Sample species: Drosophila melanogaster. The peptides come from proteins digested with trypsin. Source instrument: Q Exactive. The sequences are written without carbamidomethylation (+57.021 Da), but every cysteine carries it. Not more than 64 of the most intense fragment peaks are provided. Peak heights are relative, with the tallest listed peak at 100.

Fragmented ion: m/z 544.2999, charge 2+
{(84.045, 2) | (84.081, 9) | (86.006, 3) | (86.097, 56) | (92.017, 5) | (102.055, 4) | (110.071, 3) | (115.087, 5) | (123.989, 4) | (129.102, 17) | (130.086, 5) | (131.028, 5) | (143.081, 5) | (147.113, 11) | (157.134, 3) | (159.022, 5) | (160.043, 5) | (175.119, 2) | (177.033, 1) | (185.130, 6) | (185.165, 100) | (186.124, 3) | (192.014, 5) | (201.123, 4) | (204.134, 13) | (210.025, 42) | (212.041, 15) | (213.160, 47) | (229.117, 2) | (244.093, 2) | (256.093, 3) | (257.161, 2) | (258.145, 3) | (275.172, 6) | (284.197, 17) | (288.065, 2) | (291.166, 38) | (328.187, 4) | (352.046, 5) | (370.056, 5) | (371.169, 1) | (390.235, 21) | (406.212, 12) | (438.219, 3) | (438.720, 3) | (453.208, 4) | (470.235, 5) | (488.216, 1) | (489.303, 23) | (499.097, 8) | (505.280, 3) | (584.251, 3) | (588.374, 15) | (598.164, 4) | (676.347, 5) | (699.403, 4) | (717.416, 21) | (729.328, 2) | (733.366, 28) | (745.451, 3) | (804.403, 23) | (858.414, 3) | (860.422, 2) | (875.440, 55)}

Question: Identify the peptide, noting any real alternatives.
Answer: VIAAGGNVMQK (high)

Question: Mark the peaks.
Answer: Q-NH3 immonium (84.045) | K-NH3 immonium (84.081) | L/I immonium (86.097) | int AA-CO (115.087) | y1-H2O (129.102) | y1-NH3 (130.086) | int AA (143.081) | y1 (147.113) | int IA-CO (157.134) | int IA (185.130) | a2 (185.165) | b2 (213.160) | y2-H2O (257.161) | y2-NH3 (258.145) | y2 (275.172) | b3 (284.197) | y3 (406.212) | y9++ (438.219) | y4 (505.280) | y6 (676.347) | y7 (733.366) | y8 (804.403) | y9-NH3 (858.414) | y9 (875.440)

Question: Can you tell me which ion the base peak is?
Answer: Identity of m/z 185.165: a2 - the first 2 residues (VI), charge 1+, minus CO.

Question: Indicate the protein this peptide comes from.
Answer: Unconventional myosin ID (Myo31DF, Q23978), residues 315 to 325.